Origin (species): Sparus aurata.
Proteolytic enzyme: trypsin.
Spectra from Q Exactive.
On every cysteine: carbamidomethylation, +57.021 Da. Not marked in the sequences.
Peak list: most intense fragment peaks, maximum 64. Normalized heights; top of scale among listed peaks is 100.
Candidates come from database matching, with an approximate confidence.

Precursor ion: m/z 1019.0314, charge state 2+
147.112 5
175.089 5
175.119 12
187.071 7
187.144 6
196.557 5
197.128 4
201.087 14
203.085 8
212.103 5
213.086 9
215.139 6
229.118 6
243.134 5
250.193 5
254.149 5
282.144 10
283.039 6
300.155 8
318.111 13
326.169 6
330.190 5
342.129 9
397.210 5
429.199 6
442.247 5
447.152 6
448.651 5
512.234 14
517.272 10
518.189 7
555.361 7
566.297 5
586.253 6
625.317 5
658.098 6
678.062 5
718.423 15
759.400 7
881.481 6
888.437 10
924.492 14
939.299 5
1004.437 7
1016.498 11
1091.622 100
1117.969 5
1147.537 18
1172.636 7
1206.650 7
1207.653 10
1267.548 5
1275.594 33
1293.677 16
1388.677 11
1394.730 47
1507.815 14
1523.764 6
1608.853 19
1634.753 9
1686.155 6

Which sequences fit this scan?
EAVETITSDPLYYRPVAI 0.99

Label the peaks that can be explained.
{"1091.62": "y9", "1394.73": "y12", "1608.85": "y14", "1293.68": "y11", "718.42": "y6", "1507.82": "y13", "512.23": "b5-H2O", "201.09": "b2", "282.14": "b3-H2O", "1207.65": "y10+i", "213.09": "int DP", "300.16": "b3", "555.36": "y5", "1206.65": "y10", "326.17": "int DPL", "881.48": "y7", "229.12": "int VE", "215.14": "int TI", "429.20": "b4", "187.14": "int TI-CO", "625.32": "b6-H2O", "197.13": "int PV"}

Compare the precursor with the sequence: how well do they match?
Against the calculated m/z of 1019.0306, the error is +0.8 ppm.

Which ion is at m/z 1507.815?
Identity of m/z 1507.815: y13 - the last 13 residues (ITSDPLYYRPVAI), charge 1+.